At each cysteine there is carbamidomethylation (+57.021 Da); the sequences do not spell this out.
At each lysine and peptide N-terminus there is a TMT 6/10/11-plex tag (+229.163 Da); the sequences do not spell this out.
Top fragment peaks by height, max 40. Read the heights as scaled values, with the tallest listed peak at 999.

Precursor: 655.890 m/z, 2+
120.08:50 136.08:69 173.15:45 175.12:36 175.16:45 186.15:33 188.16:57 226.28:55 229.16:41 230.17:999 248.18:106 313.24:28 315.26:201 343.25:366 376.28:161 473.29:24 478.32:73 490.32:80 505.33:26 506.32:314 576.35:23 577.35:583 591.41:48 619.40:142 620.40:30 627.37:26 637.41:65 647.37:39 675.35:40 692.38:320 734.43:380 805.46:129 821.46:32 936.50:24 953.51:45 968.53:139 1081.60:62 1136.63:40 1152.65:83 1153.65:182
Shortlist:
  LYLN[Deamidated]SNK (high)
Modifications: deamidation on N4; Bond coverage: 6 of 6; From protein: Protein flightless-1 homolog (FLII, Q13045); Location: 297-303; Taxon: Homo sapiens; Neutral mass: 1309.765 Da; Order taken from the database: none
Identified fragments: 136.08 is immonium Y, 230.17 is tag ion, 315.26 is a1, 343.25 is b1, 376.28 is y1, 473.29 is y2-NH3, 478.32 is a2, 490.32 is y2, 506.32 is b2, 577.35 is y3, 591.41 is a3, 619.40 is b3, 647.37 is parent-NH3++, 675.35 is y4-NH3, 692.38 is y4, 734.43 is b4, 805.46 is y5, 821.46 is b5, 968.53 is y6

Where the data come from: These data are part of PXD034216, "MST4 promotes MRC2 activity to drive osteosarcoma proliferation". Derived from Homo sapiens. Conditions of this sample: strain: SaOS-2; material: osteosarcoma cells; tmt mix: MST4 overexpression and empty vector control, three replicates each. Peptides were produced with trypsin as the protease. The instrument was Orbitrap Fusion, and the fragmentation method was HCD.